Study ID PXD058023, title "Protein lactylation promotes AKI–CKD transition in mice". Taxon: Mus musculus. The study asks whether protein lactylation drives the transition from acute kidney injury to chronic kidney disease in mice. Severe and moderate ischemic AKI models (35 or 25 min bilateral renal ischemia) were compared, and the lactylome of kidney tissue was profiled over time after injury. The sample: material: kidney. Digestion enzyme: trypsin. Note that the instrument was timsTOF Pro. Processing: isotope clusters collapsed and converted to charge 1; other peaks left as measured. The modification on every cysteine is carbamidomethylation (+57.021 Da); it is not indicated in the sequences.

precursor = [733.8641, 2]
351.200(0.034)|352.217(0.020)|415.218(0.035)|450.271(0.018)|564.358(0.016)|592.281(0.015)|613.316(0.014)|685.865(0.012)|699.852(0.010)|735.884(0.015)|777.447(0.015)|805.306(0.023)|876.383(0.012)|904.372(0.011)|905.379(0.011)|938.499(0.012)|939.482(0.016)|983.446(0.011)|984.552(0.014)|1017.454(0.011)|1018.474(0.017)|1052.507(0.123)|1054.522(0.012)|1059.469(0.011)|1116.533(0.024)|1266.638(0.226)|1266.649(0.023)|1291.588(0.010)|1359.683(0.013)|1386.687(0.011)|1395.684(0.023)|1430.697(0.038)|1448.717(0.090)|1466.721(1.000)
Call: AEK(+86.04)DCDVLVGFK
Estimated confidence: 90%
Modified residues: hydroxyisobutyrylation on K3 | Monoisotopic mass: 1465.7123 Da | Bond coverage: 8 of 11 | Taxon: Mus musculus | Neutral mass: 1465.714 Da | Order not fixed by the main ion series: D4-C5, G10-K12
Fragment ions: 351.200 y3+; 415.218 b3+; 450.271 y4+; 777.447 y7+; 805.306 b6+; 904.372 b7+; 905.379 b7+ 13C; 1017.454 b8+; 1052.507 y9+; 1116.533 b9+; 1266.638 y10+; 1395.684 y11+; 1466.721 precursor+